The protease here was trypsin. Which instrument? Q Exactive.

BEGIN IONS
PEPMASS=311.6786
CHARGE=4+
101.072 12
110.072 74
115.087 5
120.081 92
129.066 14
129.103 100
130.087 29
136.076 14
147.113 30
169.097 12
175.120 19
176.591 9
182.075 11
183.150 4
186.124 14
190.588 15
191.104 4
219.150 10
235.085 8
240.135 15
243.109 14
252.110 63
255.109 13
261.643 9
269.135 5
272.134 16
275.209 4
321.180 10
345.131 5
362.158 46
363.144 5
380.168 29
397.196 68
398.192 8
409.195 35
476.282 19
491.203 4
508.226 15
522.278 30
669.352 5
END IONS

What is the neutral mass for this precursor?
It comes to 1242.685 Da, via (m/z − 1.00728) × 4.

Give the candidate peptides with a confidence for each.
DRHLFVGSGKK (99%)

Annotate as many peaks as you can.
immonium H = 110.072, immonium F = 120.081, y1-H2O = 129.103, y1-NH3 = 130.087, y1 = 147.113, b2-NH3 = 255.109, b4 2+ = 261.643, b2 = 272.134, y2 = 275.209, b3 = 409.195, y5 = 476.282, b4 = 522.278, b5 = 669.352

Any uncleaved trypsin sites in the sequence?
2 altogether: after R2 and K10.